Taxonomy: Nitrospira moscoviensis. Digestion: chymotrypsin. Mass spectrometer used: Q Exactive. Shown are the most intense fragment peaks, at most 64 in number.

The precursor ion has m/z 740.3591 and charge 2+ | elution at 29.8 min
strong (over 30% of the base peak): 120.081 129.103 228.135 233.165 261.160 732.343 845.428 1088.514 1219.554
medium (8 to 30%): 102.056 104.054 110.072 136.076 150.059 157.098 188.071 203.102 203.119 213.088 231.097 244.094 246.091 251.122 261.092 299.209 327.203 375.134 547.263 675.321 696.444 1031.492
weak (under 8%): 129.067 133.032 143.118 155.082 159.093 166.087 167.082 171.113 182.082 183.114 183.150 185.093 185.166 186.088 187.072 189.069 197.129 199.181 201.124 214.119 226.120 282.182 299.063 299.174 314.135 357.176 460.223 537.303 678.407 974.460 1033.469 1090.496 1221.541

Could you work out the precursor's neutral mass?
It comes to 1478.704 Da, via (m/z − 1.00728) × 2.

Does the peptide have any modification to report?
No, none.

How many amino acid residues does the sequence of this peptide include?
Residues: 13.

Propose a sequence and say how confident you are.
LFMGGEIGQGREW (confidence 0.99)

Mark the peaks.
547.263 (y(4)+), 675.321 (y(5)+ +Q), 732.343 (y(6)+ +G), 845.428 (y(7)+ +I), 1031.492 (y(9)+ +GE), 1088.514 (y(10)+ +G), 1219.554 (y(11)+ +M), 261.160 (b(2)+ +LF), 233.165 (a(2)+), 143.118 (internal IG-CO), 171.113 (internal IG), 186.088 (internal GQ), 187.072 (internal GE), 189.069 (internal MG), 244.094 (internal GGE), 246.091 (internal MGG), 299.174 (internal IGQ), 357.176 (internal GGEI), 375.134 (internal MGGE), 102.056 (E immonium), 104.054 (M immonium), 120.081 (F immonium), 159.093 (W immonium)

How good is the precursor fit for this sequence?
The m/z calculates to 740.3561, so the error is +4.1 ppm.